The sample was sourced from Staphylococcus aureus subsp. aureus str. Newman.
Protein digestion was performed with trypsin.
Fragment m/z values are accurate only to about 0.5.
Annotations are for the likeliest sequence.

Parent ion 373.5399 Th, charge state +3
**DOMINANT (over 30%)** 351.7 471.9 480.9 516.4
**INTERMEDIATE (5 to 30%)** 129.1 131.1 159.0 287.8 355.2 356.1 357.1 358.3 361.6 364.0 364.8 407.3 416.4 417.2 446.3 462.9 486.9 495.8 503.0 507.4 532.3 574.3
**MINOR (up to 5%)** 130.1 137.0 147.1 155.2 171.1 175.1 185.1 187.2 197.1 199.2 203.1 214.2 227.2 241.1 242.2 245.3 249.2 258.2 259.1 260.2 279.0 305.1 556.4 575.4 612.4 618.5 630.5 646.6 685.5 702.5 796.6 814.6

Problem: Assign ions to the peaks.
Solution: 147.1 y1; 446.3 y4; 574.3 y5; 287.8 y5(2+); 351.7 y6(2+); 416.4 y7(2+); 480.9 y8(2+); 516.4 y9(2+); 159.0 b2; 486.9 b9(2+); 129.1 y1-H2O; 556.4 y5-H2O; 407.3 y7-H2O(2+); 471.9 y8-H2O(2+); 507.4 y9-H2O(2+); 131.1 a2; 575.4 y5 M+1

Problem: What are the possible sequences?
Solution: SAEEKKDALK - near certain, 99%

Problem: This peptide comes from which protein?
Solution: Chaperone protein DnaK (dnaK, A6QHC3), residues 534 to 543.

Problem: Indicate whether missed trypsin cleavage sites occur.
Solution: Missed cleavage count: 2; located after K5 and K6.

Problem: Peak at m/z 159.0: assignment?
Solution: The peak at m/z 159.0 is b2: the first 2 residues (SA), charge 1+.

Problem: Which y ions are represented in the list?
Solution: y1, y4, y5, y6, y7, y8 and y9.